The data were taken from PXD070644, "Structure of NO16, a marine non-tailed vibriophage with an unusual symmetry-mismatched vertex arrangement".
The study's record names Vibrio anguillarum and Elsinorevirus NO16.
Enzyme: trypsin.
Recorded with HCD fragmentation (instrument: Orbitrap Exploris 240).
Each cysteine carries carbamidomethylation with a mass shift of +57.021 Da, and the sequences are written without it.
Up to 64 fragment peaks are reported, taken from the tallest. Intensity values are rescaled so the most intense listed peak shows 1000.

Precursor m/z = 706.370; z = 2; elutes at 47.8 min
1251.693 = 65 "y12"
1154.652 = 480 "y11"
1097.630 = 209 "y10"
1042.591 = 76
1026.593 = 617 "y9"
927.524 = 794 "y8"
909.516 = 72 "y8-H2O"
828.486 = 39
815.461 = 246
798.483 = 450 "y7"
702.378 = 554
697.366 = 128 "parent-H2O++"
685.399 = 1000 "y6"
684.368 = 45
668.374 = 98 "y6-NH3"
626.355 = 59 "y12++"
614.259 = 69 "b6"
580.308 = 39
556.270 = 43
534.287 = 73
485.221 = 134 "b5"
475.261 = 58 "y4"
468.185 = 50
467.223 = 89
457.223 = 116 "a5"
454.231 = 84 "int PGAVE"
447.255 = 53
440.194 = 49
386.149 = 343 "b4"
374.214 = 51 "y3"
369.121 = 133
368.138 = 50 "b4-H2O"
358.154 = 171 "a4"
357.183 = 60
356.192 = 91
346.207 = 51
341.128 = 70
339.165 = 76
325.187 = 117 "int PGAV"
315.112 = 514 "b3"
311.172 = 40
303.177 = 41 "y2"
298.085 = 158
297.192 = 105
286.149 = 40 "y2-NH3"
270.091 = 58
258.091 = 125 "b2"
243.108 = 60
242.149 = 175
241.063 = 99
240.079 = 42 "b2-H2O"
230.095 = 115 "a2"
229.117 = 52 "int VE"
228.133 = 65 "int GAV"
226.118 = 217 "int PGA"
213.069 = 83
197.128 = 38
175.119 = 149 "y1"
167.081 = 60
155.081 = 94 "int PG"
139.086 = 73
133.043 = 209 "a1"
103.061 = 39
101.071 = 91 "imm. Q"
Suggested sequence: CPGAVELPLTAQR
Chance of being right: 0.99
Other candidates: none close
Modifications: only the fixed ones
Calculated mass: 1410.7289 Da
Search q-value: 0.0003
Measured neutral mass: 1410.725 Da